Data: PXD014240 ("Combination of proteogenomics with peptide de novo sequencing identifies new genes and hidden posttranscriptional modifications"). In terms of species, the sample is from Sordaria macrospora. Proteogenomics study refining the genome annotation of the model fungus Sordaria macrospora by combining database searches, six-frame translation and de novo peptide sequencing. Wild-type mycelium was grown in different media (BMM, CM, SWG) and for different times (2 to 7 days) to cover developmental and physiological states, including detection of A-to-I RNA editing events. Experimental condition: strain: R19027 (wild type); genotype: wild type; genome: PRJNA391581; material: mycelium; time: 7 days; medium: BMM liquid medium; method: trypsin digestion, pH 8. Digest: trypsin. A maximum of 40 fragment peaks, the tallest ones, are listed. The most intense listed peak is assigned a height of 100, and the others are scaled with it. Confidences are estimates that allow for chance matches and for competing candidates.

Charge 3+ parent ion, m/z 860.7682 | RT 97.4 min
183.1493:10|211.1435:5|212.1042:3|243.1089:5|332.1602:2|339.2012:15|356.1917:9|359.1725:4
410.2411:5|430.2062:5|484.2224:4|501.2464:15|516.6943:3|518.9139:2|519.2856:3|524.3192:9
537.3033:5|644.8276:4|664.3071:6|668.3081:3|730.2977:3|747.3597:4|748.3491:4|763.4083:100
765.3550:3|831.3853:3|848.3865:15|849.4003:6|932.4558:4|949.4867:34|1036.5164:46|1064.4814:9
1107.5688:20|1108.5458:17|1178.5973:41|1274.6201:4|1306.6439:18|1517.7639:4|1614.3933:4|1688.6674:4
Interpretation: NPFAAYTTPTPIQAASWPFSLSGR
Assignment confidence: firm, 99%
Elemental formula: C120H174N30O34 | Monoisotopic mass: 2579.2809 Da | Matched intensity: 81% | Bonds covered: 13 of 23 | Species: Sordaria macrospora | Precursor neutral mass: 2579.283 Da | Order taken from the database: N1-P2, T8-I12, P18-F19, S20-R24
Matched peaks: [(519.2856, "y(5)"), (763.4083, "y(7)"), (949.4867, "y(8)"), (1036.5164, "y(9)"), (1107.5688, "y(10)"), (1178.5973, "y(11)"), (1306.6439, "y(12)"), (212.1042, "b(2)"), (359.1725, "b(3)"), (430.2062, "b(4)"), (501.2464, "b(5)"), (664.3071, "b(6)"), (765.3550, "b(7)"), (1274.6201, "b(12)"), (932.4558, "y(8)-NH3"), (644.8276, "y(12)-H2O^2"), (484.2224, "b(5)-NH3"), (747.3597, "b(7)-H2O"), (848.3865, "b(8)-H2O"), (183.1493, "int. PI-CO"), (211.1435, "int. PI"), (332.1602, "int. PFS"), (339.2012, "int. PIQ"), (410.2411, "int. PIQA"), (537.3033, "int. PTPIQ")]